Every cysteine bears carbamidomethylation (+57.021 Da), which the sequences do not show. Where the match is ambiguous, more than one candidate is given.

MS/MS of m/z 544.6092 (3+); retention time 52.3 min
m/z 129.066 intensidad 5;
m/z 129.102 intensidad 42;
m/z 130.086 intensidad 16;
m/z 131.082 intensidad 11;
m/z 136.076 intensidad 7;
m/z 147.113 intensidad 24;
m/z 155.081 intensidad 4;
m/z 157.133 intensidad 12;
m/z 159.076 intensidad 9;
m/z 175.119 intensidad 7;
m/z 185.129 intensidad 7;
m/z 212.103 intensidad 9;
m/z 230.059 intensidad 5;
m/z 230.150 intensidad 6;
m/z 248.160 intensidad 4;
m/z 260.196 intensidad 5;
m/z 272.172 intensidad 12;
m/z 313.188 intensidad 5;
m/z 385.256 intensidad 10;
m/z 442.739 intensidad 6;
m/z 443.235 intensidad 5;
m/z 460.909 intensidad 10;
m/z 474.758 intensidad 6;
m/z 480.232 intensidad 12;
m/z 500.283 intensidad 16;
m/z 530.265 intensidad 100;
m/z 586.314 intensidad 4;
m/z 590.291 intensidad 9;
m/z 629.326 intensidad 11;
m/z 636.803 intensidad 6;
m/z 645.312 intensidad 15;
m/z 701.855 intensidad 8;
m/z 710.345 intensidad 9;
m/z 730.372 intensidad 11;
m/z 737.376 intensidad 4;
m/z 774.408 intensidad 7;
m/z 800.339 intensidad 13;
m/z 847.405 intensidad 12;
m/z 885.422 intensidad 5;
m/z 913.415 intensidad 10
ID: ASAINNTIHGNFSGTK - 90%
Modifications: none
Calculated monoisotopic mass: 1630.8063 Da
Precursor error: -0.3 ppm
Cleavages seen: 7 of 15
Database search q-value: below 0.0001
Taxon: Nematostella vectensis
Measured neutral mass: 1630.806 Da
Stretches of unproven order: A1-S2, N5-I8, G10-G14
Peak identities:
- 129.102: y1-H2O
- 130.086: y1-NH3
- 131.082: a2
- 147.113: y1
- 159.076: b2
- 212.103: b3-H2O
- 230.150: y2-H2O
- 248.160: y2
- 636.803: y12-NH3++
- 645.312: y12++
- 701.855: y13++
- 710.345: y7
- 737.376: y14++
- 847.405: y8

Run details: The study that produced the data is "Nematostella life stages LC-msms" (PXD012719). This sample is of Nematostella vectensis origin. Cleaved with trypsin. Instrument used: Q Exactive. Fragmentation used: HCD.